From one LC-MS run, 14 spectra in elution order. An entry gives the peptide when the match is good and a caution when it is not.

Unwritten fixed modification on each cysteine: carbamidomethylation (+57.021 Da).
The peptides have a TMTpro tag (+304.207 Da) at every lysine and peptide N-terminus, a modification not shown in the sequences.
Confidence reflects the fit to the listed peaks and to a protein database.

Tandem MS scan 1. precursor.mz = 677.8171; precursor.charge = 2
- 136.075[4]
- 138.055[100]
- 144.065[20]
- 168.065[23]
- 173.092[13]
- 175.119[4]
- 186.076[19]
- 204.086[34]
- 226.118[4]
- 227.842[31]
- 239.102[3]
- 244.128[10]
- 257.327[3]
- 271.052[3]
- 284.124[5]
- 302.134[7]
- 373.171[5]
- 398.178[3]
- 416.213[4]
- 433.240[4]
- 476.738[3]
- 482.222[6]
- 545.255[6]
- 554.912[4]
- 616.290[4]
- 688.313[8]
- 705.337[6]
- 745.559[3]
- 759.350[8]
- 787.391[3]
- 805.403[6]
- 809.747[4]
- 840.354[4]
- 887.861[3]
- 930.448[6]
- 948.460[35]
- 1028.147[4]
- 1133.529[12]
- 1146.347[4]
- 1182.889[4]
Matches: no peptide assigned

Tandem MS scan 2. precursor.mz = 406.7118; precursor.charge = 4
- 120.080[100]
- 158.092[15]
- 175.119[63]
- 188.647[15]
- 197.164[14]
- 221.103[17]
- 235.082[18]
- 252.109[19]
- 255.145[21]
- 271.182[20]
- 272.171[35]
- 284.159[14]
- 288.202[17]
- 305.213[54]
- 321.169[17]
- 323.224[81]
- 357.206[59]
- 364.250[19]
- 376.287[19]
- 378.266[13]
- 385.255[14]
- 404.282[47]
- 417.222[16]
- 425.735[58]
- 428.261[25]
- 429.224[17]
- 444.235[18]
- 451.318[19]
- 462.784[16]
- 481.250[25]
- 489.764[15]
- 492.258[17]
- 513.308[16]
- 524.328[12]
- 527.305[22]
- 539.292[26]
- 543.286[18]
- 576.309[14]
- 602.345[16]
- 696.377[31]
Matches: {"NHETAFQGM(+15.99)LR": 0.35}
Interpreted peaks: [(120.080, "immonium F"), (158.092, "y1-NH3"), (175.119, "y1"), (288.202, "y2"), (305.213, "whole tag"), (428.261, "y4-CH4SO"), (429.224, "b5++"), (492.258, "y4"), (539.292, "b2-NH3")]

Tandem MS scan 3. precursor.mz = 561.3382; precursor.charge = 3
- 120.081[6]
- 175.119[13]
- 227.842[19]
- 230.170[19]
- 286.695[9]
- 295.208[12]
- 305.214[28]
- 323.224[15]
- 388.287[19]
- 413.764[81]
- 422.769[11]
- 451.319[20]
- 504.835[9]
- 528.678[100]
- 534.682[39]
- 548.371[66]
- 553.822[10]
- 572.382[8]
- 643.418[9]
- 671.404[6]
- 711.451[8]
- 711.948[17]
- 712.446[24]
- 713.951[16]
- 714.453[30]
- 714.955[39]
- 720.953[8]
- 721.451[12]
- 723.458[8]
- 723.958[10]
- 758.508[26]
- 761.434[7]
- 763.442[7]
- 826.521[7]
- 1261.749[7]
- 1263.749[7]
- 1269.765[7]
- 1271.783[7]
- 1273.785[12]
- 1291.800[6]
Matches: no reliable match

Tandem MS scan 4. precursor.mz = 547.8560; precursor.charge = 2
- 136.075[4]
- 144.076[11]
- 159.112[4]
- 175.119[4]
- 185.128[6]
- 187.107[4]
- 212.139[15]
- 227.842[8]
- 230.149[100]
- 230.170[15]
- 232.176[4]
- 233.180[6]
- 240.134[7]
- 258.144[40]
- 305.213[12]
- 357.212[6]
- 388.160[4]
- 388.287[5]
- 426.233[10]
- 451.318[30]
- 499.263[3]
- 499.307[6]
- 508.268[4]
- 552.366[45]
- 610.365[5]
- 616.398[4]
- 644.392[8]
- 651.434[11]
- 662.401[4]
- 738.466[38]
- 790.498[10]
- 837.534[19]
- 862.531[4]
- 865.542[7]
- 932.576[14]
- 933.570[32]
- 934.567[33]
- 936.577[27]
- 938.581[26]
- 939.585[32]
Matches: unidentified

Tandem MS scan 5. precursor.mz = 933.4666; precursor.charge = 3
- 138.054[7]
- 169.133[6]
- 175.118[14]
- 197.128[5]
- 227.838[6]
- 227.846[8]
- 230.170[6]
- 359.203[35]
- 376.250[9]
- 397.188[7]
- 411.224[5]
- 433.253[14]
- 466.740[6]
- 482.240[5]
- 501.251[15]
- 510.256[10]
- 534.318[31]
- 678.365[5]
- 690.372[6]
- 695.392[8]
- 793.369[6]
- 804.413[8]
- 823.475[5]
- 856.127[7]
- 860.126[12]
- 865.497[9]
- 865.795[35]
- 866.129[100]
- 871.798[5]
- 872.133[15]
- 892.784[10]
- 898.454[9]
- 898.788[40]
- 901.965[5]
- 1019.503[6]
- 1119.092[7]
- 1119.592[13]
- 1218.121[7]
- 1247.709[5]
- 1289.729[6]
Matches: none found

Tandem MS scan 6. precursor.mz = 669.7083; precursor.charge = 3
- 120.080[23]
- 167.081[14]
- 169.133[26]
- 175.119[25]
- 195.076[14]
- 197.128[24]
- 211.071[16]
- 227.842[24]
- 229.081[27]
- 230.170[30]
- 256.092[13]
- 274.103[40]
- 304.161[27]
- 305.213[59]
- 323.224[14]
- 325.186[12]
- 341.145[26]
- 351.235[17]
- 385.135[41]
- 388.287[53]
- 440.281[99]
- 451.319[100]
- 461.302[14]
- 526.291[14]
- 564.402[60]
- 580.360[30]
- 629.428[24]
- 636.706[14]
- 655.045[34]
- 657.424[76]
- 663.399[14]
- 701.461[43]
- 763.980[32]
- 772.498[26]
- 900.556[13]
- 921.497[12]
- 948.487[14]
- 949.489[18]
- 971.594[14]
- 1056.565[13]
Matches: unidentified

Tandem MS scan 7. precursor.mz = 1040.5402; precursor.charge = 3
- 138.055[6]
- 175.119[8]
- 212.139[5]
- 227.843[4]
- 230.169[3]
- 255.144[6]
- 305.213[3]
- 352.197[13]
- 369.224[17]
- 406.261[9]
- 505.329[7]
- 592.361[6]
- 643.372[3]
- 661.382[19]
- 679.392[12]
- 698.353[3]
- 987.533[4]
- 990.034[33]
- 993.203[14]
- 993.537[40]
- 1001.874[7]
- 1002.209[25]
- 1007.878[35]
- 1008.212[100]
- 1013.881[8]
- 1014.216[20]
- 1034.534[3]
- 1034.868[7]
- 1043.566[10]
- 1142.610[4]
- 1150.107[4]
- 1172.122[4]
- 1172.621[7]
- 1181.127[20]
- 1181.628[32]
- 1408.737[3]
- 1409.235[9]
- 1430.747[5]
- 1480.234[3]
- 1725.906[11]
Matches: {"TVSSPPTS(+79.97)PRPGSAATVSASTSNIIPPR": 0.80, "TVSS(+79.97)PPTSPRPGSAATVSASTSNIIPPR": 0.05}
The doubt is over which residue is modified.
Interpreted peaks for the first candidate: [(175.119, "y1"), (255.144, "y2-NH3"), (305.213, "whole tag"), (352.197, "y3-NH3"), (369.224, "y3"), (406.261, "b1"), (505.329, "b2"), (592.361, "b3"), (661.382, "b4-H2O"), (679.392, "b4"), (990.034, "y20++"), (1007.878, "precursor-H3PO4+++"), (1008.212, "precursor-H3PO4+++ iso1"), (1034.534, "precursor-H2O+++"), (1034.868, "precursor-NH3+++"), (1043.566, "b8-H3PO4"), (1142.610, "y11"), (1172.122, "y24-H3PO4++"), (1172.621, "y24-H3PO4++ iso1"), (1725.906, "y18")]

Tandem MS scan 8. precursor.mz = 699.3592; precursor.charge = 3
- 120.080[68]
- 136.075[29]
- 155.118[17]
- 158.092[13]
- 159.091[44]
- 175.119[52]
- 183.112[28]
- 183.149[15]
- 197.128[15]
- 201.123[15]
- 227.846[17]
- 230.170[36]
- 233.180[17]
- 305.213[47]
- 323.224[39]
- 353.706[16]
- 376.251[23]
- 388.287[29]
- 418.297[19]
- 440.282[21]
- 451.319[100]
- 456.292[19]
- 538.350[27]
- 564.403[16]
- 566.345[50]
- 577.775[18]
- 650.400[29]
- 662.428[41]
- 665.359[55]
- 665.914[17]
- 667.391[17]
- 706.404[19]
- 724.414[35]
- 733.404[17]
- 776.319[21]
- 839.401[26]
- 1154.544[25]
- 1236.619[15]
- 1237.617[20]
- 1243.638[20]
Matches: no confident match

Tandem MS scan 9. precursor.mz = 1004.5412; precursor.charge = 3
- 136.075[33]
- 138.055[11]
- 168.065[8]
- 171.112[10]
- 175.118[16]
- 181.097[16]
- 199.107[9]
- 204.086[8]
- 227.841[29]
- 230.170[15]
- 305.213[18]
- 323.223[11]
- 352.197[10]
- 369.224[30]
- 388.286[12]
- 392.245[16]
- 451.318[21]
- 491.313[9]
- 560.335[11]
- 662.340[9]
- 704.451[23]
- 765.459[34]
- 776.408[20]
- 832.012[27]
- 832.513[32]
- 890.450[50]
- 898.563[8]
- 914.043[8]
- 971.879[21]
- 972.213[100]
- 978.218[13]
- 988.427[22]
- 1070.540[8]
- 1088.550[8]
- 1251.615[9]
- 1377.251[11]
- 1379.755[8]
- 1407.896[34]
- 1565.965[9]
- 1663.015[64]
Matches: {"SVS(+79.97)SENPTYPSAPLKPVTVPPR": 0.70, "SVSS(+79.97)ENPTYPSAPLKPVTVPPR": 0.25}
The doubt is over which residue is modified.
Interpreted peaks for the first candidate: [(136.075, "immonium Y"), (171.112, "int(PT-CO)"), (175.118, "y1"), (181.097, "int(PT-H2O)"), (199.107, "int(PT)"), (305.213, "whole tag"), (352.197, "y3-NH3"), (369.224, "y3"), (392.245, "b1"), (491.313, "b2"), (560.335, "b3-H3PO4"), (704.451, "y10++"), (765.459, "y7"), (776.408, "b5-H3PO4"), (832.012, "y13++"), (832.513, "y13++ iso1"), (890.450, "b6-H3PO4"), (898.563, "int(PSAPLK)"), (971.879, "precursor-H3PO4+++"), (988.427, "b6"), (1088.550, "b8-H3PO4"), (1251.615, "b9-H3PO4"), (1407.896, "y10"), (1565.965, "y12"), (1663.015, "y13")]

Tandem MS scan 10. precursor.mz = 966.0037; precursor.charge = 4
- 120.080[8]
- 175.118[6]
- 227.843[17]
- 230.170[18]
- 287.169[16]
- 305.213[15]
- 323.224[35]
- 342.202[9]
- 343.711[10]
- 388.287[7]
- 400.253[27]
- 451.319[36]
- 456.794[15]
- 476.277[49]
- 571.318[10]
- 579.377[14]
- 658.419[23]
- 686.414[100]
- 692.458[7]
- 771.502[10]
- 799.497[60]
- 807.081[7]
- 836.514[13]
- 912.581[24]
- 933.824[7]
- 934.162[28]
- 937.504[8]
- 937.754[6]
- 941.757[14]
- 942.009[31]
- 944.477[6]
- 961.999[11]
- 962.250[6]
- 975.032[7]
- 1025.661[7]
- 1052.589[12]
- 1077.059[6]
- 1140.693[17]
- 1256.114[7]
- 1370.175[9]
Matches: no peptide assigned

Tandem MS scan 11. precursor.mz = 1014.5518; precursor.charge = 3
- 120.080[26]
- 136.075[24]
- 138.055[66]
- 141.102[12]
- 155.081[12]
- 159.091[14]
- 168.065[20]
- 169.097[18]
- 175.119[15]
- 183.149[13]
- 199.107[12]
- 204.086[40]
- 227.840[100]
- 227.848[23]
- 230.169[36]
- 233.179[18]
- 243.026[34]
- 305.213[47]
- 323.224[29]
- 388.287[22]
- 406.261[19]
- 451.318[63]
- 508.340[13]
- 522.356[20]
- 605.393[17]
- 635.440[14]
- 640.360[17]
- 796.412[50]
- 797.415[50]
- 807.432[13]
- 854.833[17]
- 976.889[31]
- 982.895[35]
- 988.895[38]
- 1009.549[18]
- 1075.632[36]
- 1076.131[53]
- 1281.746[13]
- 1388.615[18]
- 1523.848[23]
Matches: {"TFSSS(+79.97)PPKPGDIFEVELAK": 0.70, "TFSS(+79.97)SPPKPGDIFEVELAK": 0.20}
The doubt is over which residue is modified.
Interpreted peaks for the first candidate: [(120.080, "immonium F"), (305.213, "whole tag"), (406.261, "b1"), (451.318, "y1"), (522.356, "y2"), (635.440, "y3"), (640.360, "b3"), (796.412, "b5-H3PO4"), (797.415, "b5-H3PO4 iso1")]

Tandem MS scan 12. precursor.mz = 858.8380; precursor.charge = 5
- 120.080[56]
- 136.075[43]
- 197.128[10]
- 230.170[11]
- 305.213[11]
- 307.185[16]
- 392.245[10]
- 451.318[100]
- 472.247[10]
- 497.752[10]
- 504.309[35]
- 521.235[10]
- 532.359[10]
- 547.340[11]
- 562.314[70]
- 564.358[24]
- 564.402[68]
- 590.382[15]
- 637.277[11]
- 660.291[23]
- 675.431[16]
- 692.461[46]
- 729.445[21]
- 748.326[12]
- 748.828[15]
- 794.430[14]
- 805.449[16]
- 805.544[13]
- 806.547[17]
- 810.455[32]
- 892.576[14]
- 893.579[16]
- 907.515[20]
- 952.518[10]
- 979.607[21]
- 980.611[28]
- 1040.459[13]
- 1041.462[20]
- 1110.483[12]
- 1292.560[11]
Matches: {"AQPFGFIDS(+79.97)DTDAEEERIPAT(+79.97)PVVIPM(+15.99)KK": 0.35, "AQPFGFIDSDT(+79.97)DAEEERIPAT(+79.97)PVVIPM(+15.99)KK": 0.10, "AQPFGFIDS(+79.97)DT(+79.97)DAEEERIPATPVVIPM(+15.99)KK": 0.10}
The doubt is over which residue is modified.
Interpreted peaks for the first candidate: [(120.080, "immonium F"), (305.213, "whole tag"), (451.318, "y1"), (504.309, "b2"), (532.359, "y4-CH4SO++"), (564.358, "y4++"), (805.449, "b5"), (952.518, "b6")]

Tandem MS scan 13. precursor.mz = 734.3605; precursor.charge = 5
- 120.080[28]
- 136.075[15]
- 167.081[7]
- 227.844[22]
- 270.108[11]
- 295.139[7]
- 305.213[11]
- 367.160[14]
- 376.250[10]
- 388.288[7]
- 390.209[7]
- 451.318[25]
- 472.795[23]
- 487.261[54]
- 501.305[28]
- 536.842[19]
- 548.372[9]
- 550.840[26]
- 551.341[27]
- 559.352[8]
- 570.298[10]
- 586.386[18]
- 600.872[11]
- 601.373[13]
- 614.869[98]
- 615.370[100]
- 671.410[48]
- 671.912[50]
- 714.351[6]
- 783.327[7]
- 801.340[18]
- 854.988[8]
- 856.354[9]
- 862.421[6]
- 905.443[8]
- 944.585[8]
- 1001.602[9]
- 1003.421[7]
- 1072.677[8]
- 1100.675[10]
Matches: {"RVVLGDGVQLPPGDYSTT(+79.97)PGGTLFSTT(+79.97)PGGTR": 0.35, "RVVLGDGVQLPPGDYS(+79.97)TTPGGTLFSTT(+79.97)PGGTR": 0.20, "RVVLGDGVQLPPGDYST(+79.97)TPGGTLFSTT(+79.97)PGGTR": 0.10, "RVVLGDGVQLPPGDYSTTPGGT(+79.97)LFSTT(+79.97)PGGTR": 0.10}
The doubt is over which residue is modified.
Interpreted peaks for the first candidate: [(120.080, "immonium F"), (136.075, "immonium Y"), (270.108, "int(PGD)"), (305.213, "whole tag"), (367.160, "int(PPGD)"), (390.209, "y4"), (472.795, "b6++"), (487.261, "y5"), (501.305, "b7++"), (550.840, "b8++"), (551.341, "b8++ iso1"), (570.298, "y6-H3PO4"), (614.869, "b9++"), (615.370, "b9++ iso1"), (671.410, "b10++"), (671.912, "b10++ iso1"), (856.354, "y8"), (905.443, "y9-H3PO4"), (944.585, "b6"), (1001.602, "b7"), (1003.421, "y9"), (1072.677, "a8"), (1100.675, "b8")]

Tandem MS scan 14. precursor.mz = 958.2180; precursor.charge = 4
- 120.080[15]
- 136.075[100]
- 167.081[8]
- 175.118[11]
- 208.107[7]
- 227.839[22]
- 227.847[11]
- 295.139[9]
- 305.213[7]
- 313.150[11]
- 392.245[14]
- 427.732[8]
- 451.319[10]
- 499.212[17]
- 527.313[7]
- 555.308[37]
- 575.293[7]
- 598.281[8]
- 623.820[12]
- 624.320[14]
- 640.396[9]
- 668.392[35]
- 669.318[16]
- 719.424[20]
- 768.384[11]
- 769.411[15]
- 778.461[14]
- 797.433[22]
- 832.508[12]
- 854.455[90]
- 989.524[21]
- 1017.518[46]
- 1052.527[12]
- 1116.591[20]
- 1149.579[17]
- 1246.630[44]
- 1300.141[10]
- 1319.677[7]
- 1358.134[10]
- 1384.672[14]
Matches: {"SYIEGYVPSQADVAVFEAVSS(+79.97)PPPADLCHALR": 0.60, "SYIEGYVPS(+79.97)QADVAVFEAVSSPPPADLCHALR": 0.15, "SYIEGYVPSQADVAVFEAVS(+79.97)SPPPADLCHALR": 0.10}
The doubt is over which residue is modified.
Interpreted peaks for the first candidate: [(120.080, "immonium F"), (136.075, "immonium Y"), (175.118, "y1"), (295.139, "int(PSQ-H2O)"), (305.213, "whole tag"), (313.150, "int(PSQ)"), (392.245, "b1"), (499.212, "int(PSQAD)"), (527.313, "a2"), (555.308, "b2"), (575.293, "y10++"), (598.281, "int(PSQADV)"), (623.820, "y11++"), (624.320, "y11++ iso1"), (640.396, "a3"), (668.392, "b3"), (769.411, "y6"), (797.433, "b4"), (854.455, "b5"), (989.524, "a6"), (1017.518, "b6"), (1052.527, "y9"), (1116.591, "b7"), (1149.579, "y10"), (1246.630, "y11")]

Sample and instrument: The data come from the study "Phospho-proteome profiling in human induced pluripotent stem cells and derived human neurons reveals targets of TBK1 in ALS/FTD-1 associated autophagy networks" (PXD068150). Sample organism: Homo sapiens. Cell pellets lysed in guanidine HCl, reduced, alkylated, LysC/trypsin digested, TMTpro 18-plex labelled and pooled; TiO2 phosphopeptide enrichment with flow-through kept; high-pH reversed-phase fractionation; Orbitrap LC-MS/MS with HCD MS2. Digestion of the proteins employed trypsin. These are HCD spectra.